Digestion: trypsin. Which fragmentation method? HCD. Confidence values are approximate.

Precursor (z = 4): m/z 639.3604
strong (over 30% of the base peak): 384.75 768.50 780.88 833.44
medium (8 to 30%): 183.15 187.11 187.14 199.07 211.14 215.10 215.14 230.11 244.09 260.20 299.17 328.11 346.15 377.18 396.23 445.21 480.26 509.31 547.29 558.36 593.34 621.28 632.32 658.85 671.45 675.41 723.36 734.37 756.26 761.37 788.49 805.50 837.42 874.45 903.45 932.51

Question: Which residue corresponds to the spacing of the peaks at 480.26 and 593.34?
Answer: The residue mass of leucine or isoleucine (L/I) is 113.08, which matches the gap of 113.08.

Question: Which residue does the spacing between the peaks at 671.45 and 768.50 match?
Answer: The peaks are 97.05 apart, matching proline (P) with residue mass 97.05.

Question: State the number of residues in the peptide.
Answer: Residue count: 22.

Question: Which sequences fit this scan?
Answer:
* TIQHILVHMENEDILPLGQILK, probability 99%

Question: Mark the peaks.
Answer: y2 (260.20), y3^2 (187.14), y5 (558.36), y6 (671.45), y7 (768.50), y7^2 (384.75), b2 (215.14), b4 (480.26), b5 (593.34), b7 (805.50), b11^2 (658.85), b12^2 (723.36), b13^2 (780.88), b14^2 (837.42), internal LP-CO (183.15), internal LP (211.14), internal EN (244.09), internal LGQ (299.17), internal PLGQ (396.23), internal PLGQI (509.31)

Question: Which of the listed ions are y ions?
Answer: y2, y3, y5, y6 and y7.

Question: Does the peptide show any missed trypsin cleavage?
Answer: No site was missed.

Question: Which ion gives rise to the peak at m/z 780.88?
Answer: m/z 780.88 is due to b13^2, that is, the first 13 residues (TIQHILVHMENED), charge 2+.

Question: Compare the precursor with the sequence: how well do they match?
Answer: Compared with the calculated m/z (639.3570), the error amounts to +5.3 ppm.